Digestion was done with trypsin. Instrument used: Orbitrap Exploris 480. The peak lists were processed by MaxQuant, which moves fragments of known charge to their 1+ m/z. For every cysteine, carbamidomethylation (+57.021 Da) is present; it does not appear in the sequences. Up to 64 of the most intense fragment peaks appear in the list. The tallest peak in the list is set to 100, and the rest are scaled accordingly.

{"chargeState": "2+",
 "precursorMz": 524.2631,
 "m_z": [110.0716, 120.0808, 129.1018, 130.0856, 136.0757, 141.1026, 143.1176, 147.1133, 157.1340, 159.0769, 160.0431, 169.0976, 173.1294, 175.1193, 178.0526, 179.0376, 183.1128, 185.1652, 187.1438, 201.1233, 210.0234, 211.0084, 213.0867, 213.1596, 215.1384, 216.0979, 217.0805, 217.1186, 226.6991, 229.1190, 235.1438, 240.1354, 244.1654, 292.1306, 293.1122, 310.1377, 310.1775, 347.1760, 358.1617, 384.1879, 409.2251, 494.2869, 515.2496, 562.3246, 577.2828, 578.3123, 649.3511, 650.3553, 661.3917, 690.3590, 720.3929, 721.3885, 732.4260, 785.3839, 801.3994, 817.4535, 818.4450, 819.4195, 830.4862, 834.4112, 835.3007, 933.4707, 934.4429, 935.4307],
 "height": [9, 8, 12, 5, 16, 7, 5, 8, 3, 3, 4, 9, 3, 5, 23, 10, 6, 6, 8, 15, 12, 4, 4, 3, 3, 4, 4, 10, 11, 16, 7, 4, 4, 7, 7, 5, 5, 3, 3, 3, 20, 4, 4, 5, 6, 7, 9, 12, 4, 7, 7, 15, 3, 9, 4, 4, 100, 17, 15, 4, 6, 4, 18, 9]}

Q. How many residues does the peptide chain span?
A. Number of residues: 9.

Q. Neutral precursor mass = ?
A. In daltons, 1046.512, from (m/z − 1.00728) × 2.

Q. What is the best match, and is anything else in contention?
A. LDELEEATK
Est. probability: 99%
Runners-up: -

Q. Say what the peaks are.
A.
147.1133 → y1 +K
577.2828 → y5
690.3590 → y6 +L
819.4195 → y7 +E
934.4429 → y8 +D
229.1190 → b2 +LD
358.1617 → b3 +E
129.1018 → y1-H2O
130.0856 → y1-NH3
801.3994 → y7-H2O
201.1233 → a2
515.2496 → precursor-H2O++

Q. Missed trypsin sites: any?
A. No site was missed.